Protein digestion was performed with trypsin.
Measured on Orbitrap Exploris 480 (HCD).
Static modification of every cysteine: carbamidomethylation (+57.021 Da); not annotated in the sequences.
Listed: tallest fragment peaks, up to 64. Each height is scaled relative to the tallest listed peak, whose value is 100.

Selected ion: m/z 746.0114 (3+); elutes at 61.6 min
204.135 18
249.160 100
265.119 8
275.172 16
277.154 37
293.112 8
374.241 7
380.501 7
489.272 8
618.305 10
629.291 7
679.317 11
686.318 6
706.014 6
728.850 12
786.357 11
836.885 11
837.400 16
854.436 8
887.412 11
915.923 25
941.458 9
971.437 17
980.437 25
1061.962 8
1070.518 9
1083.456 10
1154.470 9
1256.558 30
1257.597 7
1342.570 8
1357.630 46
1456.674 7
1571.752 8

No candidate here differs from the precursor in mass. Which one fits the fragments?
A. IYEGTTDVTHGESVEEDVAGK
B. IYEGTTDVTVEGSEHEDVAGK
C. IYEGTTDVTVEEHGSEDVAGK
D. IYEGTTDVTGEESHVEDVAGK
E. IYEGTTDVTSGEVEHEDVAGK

(D)

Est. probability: 99%
Peaks accounted for: a2 at 249.160, y13 at 1357.630, b2 at 277.154, y12 at 1256.558, y19++ at 980.437, y18++ at 915.923, y2 at 204.135, y19-H2O++ at 971.437, y3 at 275.172, y8-NH3 at 837.400, y14++ at 728.850, y17++ at 887.412, y15++ at 786.357, y13++ at 679.317, y16++ at 836.885, y6 at 618.305, y9 at 941.458, y10 at 1070.518, y20++ at 1061.962, internal-YE-CO at 265.119, y8 at 854.436, y5 at 489.272, internal-YE at 293.112, y14 at 1456.674, y4 at 374.241